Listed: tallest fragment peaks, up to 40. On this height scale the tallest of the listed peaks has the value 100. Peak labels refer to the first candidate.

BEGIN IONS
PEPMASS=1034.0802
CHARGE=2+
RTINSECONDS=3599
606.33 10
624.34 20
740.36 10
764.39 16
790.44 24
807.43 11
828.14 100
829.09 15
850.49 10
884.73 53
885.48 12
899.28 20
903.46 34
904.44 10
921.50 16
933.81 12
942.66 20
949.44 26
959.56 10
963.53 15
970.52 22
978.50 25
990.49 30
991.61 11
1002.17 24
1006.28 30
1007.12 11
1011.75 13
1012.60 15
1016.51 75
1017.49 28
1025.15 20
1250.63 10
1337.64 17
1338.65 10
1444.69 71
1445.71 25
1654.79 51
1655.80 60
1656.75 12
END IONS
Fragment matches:
y7: 790.44
y15++: 828.14
y16++: 884.73
y8: 903.46
b9: 904.44
y9: 1016.51
y9 iso1: 1017.49
prec-H2O++: 1025.15
y11: 1250.63
y12: 1337.64
y12 iso1: 1338.65
y15: 1654.79
y15 iso1: 1655.80
Rank 1: TVVLPGYSSFLITSILDNK [0.90]
Modified residues: none
Formula: C96H155N21O29
Share of listed intensity explained: 49%
Observed mass: 2066.146 Da
Residues the ladder does not order: T1-V3, P5-Y7, T13-K19

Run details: Conditions of this sample: run type: standard; material: synthetic tryptic peptide pool. How were the spectra acquired? On Orbitrap Fusion ETD, using CID. Fragment tolerance: 0.5 m/z. The sample consists of synthetic peptides.